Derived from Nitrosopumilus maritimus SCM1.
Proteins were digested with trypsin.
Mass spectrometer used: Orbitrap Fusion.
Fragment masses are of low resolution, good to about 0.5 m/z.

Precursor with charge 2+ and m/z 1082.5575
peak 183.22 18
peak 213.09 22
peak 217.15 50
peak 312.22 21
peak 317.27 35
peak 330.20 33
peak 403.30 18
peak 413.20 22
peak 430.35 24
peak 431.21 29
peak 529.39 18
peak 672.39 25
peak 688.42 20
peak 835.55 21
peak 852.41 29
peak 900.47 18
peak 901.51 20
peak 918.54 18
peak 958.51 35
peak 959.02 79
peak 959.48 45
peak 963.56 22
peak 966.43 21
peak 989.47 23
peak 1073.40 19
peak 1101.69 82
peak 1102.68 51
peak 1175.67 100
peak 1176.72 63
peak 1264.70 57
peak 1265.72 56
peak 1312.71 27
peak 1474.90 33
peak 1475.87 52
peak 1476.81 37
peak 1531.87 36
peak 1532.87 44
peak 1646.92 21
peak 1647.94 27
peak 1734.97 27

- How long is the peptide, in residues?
  Peptide length = 20 residues.

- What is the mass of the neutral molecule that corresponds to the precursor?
  Result 2163.100 Da; calc: (m/z − 1.00728) × 2.

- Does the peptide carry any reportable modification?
  No, none to report.

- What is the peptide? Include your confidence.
  SELTSDGPIYSNLEEVIAVK (prob. 0.99)

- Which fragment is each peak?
  217.15 (b2); 312.22 (b3-H2O); 317.27 (y3); 330.20 (b3); 403.30 (a4); 413.20 (b4-H2O); 430.35 (y4); 431.21 (b4); 529.39 (y5); 672.39 (b7-H2O); 900.47 (b9); 1073.40 (parent-H2O^2+); 1101.69 (y10); 1102.68 (y10 M+1); 1264.70 (y11); 1265.72 (y11 M+1); 1474.90 (y13); 1531.87 (y14); 1646.92 (y15); 1734.97 (b16)

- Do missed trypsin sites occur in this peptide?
  It has none.

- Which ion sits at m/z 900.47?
  You are looking at b9 at m/z 900.47, which corresponds to the first 9 residues (SELTSDGPI), charge 1+.

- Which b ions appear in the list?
  b2, b3, b4, b9 and b16.